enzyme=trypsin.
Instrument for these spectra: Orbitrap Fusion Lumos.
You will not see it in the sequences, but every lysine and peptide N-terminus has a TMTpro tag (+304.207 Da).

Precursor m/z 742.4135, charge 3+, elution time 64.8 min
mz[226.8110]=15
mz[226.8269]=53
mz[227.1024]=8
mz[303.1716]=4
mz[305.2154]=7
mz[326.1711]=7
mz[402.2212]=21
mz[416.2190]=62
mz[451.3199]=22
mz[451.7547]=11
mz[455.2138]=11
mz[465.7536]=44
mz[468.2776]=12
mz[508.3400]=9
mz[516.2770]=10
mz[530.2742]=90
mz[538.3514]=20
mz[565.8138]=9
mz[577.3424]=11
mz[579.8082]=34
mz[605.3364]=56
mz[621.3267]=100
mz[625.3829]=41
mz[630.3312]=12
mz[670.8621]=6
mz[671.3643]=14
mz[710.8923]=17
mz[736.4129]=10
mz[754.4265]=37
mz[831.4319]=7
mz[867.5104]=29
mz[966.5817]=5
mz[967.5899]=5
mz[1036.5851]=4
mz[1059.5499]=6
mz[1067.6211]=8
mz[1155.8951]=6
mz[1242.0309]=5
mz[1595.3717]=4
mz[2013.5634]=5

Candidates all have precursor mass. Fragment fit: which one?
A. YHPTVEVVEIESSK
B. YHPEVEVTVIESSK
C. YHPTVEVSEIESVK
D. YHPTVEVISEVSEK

YHPEVEVTVIESSK, option B. Matched b and y ions by option: 13 for A, 18 for B, 8 for C and 8 for D.

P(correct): 99%
Identified fragments: {"int. PE": 227.1024, "b2(2+)": 303.1716, "intact tag": 305.2154, "int. PEV": 326.1711, "b4(2+)": 416.2190, "y1": 451.3199, "int. PEVE": 455.2138, "b5(2+)": 465.7536, "b1": 468.2776, "b6(2+)": 530.2742, "y2": 538.3514, "a2": 577.3424, "b7(2+)": 579.8082, "b2": 605.3364, "b8-H2O(2+)": 621.3267, "y3": 625.3829, "b8(2+)": 630.3312, "b9-H2O(2+)": 670.8621, "b10(2+)": 736.4129, "y4": 754.4265, "b4": 831.4319, "y5": 867.5104, "y6": 966.5817, "y6 13C": 967.5899, "b6": 1059.5499, "y7": 1067.6211}